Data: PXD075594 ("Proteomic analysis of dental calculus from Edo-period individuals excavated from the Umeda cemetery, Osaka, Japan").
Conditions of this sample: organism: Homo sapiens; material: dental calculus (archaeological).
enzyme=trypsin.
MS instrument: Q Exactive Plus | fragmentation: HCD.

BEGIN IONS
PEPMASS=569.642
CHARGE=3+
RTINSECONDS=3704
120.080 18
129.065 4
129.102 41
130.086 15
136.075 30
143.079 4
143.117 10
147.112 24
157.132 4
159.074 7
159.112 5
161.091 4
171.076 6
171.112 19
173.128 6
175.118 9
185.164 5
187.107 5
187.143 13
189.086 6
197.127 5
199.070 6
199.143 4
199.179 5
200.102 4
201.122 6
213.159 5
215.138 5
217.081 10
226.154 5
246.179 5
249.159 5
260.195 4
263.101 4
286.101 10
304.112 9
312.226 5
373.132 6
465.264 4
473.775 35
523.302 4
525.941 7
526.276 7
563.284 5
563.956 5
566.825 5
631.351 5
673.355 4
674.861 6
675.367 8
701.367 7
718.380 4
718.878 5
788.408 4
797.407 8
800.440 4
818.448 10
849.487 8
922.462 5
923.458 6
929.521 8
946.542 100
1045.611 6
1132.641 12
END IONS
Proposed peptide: IGTSSESVPGYRLNVK
Match probability: 99%
Could also be: -
Modifications: none | Molecular formula: C74H123N21O25 | Calculated monoisotopic mass: 1705.8999 Da | Explained intensity: 71% | Cleavages seen: 11 of 15 | Precursor neutral mass: 1705.904 Da
Peaks accounted for: {"y8": 946.542, "y1-18": 129.102, "y8^2+": 473.775, "Y immonium": 136.075, "y1": 147.112, "b2": 171.112, "y1-17": 130.086, "y10": 1132.641, "internal SE": 217.081, "a2": 143.117, "internal SSE-18": 286.101, "internal SSE": 304.112, "y8-17": 929.521, "y7": 849.487, "y15^2+": 797.407, "y12^2+ M+1": 675.367, "internal GT": 159.074, "internal PGYRLN": 701.367, "y12^2+": 674.861, "internal SE-18": 199.070, "internal TS-18": 171.076, "internal TS": 189.086, "y9": 1045.611, "internal SV-28": 159.112, "internal VP": 197.127, "y10^2+": 566.825, "y11^2+": 631.351, "y2": 246.179, "internal SV": 187.107, "y13^2+ M+1": 718.878, "y15-18^2+": 788.408, "y13^2+": 718.380, "internal TS-28": 161.091, "y8-17^2+": 465.264}